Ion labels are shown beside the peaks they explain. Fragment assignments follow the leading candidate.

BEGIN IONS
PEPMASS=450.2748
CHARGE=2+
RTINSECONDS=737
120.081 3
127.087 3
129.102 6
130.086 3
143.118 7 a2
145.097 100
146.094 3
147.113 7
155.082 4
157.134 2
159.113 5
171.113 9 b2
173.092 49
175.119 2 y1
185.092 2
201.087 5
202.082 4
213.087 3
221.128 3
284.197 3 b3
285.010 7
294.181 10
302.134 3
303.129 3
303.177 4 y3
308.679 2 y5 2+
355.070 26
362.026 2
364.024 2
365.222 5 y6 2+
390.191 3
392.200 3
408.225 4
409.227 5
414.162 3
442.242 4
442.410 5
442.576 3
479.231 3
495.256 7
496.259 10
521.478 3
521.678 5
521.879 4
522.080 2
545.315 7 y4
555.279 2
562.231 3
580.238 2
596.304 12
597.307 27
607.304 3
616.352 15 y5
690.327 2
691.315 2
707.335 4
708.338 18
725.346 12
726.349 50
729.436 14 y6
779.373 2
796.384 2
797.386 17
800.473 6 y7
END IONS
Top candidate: VALAK[GG]AGR
Confidence in the match: highly likely
Elemental formula: C38H70N14O11
Calculated mass: 898.5348 Da
Cleavages seen: 6 of 7
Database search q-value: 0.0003
From protein: Large ribosomal subunit protein eL39 (A0A0F7SG38)
Residues: 39-46
Neutral mass: 898.535 Da
Residues whose order the peaks leave open: A6-G7

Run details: Organism(s): Phaffia rhodozyma. Proteins were proteolysed with trypsin. Instrument: Q Exactive HF-X; fragmentation: HCD.